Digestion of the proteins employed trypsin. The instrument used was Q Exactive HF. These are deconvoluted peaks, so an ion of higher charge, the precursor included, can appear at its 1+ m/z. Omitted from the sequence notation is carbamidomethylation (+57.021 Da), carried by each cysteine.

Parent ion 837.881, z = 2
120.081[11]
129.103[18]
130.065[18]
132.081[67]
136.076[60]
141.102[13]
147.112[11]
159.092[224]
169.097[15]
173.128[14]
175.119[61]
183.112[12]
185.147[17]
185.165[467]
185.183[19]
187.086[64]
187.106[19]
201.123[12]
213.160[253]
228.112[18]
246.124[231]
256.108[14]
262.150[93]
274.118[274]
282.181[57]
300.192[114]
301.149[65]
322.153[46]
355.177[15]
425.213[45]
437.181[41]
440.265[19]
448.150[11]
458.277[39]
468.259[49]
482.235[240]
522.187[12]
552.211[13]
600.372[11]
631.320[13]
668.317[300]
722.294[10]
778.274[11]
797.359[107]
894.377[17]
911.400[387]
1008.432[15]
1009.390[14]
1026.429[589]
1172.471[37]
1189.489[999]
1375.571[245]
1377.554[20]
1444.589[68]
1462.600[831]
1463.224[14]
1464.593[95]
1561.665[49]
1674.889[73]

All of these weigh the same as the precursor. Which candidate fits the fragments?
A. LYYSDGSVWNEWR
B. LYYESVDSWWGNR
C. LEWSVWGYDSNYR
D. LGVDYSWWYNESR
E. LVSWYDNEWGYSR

LVSWYDNEWGYSR (E). Matched ions (b and y): 2 for A, 2 for B, 2 for C, 3 for D and 14 for E.

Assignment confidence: confident
Fragment ions:
y9 1189.489
y11 1462.600
y8 1026.429
a2 185.165
y7 911.400
y5 668.317
internal-SW 274.118
b2 213.160
y10 1375.571
y4 482.235
internal-SW-CO 246.124
Imm-W 159.092
b3 300.192
y6 797.359
y2 262.150
y11-H2O 1444.589
y1 175.119
Imm-Y 136.076
b3-H2O 282.181
b4-H2O 468.259
y12 1561.665
y3 425.213
internal-SWY 437.181
y9-NH3 1172.471
internal-VS 187.106
y7-NH3 894.377
internal-VS-H2O 169.097
y8-NH3 1009.390
internal-SW-H2O 256.108
internal-SWYD 552.211
b5-H2O 631.320